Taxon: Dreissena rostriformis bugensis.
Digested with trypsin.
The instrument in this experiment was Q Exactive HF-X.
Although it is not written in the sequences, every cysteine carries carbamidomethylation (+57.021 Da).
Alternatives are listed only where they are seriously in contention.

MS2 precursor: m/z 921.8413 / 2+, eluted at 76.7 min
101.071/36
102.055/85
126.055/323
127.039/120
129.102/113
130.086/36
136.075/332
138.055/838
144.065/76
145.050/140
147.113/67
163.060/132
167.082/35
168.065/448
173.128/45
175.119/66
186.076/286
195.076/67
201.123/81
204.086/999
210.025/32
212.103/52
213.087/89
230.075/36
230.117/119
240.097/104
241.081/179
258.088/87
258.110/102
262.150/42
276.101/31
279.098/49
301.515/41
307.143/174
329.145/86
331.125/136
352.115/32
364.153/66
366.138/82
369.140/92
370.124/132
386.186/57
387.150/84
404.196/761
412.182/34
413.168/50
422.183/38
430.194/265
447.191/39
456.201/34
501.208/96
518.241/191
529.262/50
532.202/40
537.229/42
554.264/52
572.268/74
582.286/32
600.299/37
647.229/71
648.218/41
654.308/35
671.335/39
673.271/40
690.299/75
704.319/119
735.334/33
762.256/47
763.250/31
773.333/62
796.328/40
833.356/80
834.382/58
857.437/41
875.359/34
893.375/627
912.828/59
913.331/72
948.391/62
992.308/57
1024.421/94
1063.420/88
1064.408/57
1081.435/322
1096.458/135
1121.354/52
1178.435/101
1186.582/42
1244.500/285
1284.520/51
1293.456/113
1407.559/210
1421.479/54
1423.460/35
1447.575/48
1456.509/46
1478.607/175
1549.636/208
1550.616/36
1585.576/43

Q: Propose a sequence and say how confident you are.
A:
1. QEEYDDDDEWNPCK - 99%

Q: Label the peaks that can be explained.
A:
  147.113 y1
  307.143 y2
  404.196 y3
  518.241 y4
  704.319 y5
  833.356 y6
  948.391 y7
  1063.420 y8
  532.202 y8++
  1178.435 y9
  1293.456 y10
  647.229 y10++
  1456.509 y11
  1585.576 y12
  258.110 b2
  387.150 b3
  129.102 y1-H2O
  130.086 y1-NH3
  386.186 y3-H2O
  501.208 y4-NH3
  240.097 b2-H2O
  241.081 b2-NH3
  369.140 b3-H2O
  370.124 b3-NH3
  648.218 b5-NH3
  762.256 b6-H2O
  763.250 b6-NH3
  992.308 b8-H2O
  1121.354 b9-H2O
  1421.479 b11-H2O
  101.071 a1
  230.117 a2
  912.828 prec-H2O++
  913.331 prec-NH3++
  102.055 imm E
  136.075 imm Y

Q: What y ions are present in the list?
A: y1, y2, y3, y4, y5, y6, y7, y8, y9, y10, y11 and y12.

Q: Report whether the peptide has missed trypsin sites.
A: No, none.

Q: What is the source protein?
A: Importin N-terminal domain-containing protein (DPMN_172139, A0A9D4IFS8, Dreissena polymorpha), residues 333 to 346.